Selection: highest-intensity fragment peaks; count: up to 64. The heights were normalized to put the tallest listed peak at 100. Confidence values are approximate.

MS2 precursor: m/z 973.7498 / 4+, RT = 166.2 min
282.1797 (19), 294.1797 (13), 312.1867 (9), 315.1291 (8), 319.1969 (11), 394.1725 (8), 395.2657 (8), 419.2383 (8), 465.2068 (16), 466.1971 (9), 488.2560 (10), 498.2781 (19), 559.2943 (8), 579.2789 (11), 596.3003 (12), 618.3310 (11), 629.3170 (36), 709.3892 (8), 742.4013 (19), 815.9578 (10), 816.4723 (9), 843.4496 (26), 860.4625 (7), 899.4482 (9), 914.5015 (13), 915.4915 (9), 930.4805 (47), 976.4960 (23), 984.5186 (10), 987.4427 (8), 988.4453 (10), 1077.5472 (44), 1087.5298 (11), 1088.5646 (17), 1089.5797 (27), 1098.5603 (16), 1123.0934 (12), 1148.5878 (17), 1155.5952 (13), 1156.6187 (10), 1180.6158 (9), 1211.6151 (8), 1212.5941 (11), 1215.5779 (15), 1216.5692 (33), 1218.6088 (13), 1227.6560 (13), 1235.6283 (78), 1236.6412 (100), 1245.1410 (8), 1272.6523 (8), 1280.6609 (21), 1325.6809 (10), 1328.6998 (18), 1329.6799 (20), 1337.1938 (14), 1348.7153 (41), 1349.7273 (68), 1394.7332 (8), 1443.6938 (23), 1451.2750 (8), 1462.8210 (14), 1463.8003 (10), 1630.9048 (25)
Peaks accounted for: y4 498.28 | y5 +M 629.32 | y6 +I 742.40 | y7 +T 843.45 | y8 +S 930.48 | y9 +F 1077.55 | y10 +A 1148.59 | y11 +S 1235.63 | y12 +I 1348.72 | y21^2 1123.09 | y22^2 +N[Deamidated] 1180.62 | y23^2 +E 1245.14 | y24^2 +A 1280.66 | y25^2 +L 1337.19 | b11 1218.61 | b25^2 1328.70 | y23-NH3^2 1236.64 | b10-H2O 1087.53 | int LM[Oxidation]NL 488.26 | y12 iso1 1349.73
ID: FSPLTANLM[Oxidation]NLLAEN[Deamidated]GRLGNTQGIISAFSTIMSVHR isolated at M+1
Estimated confidence: 90%
Alternatives: none
Explained intensity: 52%
Cleavages seen: 14 of 35
Protein's organism: Mus musculus
Order not shown by the fragments: F1-L11, G16-I24, S33-R36

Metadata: Organism(s): Mus musculus. Experimental condition: genotype: wild type. The digesting enzyme was trypsin. Mass spectrometer: Q Exactive Plus. Fragmentation method: HCD.